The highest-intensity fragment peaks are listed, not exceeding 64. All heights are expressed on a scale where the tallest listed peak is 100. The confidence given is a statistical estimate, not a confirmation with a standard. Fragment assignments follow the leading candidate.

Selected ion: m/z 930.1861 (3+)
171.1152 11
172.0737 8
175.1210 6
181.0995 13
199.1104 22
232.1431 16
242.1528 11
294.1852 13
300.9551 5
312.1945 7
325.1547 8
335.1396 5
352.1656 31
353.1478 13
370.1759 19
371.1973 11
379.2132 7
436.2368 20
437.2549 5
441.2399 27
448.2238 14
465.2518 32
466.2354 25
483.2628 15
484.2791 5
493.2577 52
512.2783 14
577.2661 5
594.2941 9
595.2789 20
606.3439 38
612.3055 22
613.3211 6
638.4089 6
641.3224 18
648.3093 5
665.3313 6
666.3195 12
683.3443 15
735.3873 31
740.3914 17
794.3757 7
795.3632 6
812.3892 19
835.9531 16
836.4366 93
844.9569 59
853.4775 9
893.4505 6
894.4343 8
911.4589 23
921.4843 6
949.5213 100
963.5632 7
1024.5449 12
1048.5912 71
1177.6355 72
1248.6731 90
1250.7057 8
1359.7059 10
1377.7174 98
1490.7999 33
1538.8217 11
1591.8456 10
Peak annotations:
  242.1528 b_2
  371.1973 b_3
  484.2791 b_4
  613.3211 b_5
  963.5632 y_9
  1024.5449 b_9
  1250.7057 b_11
  1538.8217 y_14
Matches: {"IQEIEPADKIIPTTFEFTDIAGIVK": "90%"}
Formula: C129H206N28O40; Monoisotopic mass: 2787.4946 Da; Precursor error: +15.0 ppm; Matched intensity: 5%; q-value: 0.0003; Observed mass: 2787.536 Da; Stretches of unproven order: I1-Q2, P6-K9, P12-E16, F17-K25
Looks chimeric with: GNPTLEAEVITELGGFGR/2 at m/z 930.49, with b_2 172.0737, y_1 175.1210, y_2 232.1431, b_4 370.1759, y_3 379.2132, y_4 436.2368, b_5 483.2628, y_5 493.2577, y_6 606.3439, b_6 612.3055, b_7 683.3443, y_7 735.3873, b_8 812.3892, y_8 836.4366, b_9 911.4589, y_9 949.5213, y_10 1048.5912, y_11 1177.6355, y_12 1248.6731, y_13 1377.7174, y_14 1490.7999, y_15 1591.8456

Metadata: Conditions of this sample: material: bacterial cells; medium: meat simulation medium; time: exponential growth phase. Protease: trypsin. These are HCD spectra acquired on Q Exactive HF-X.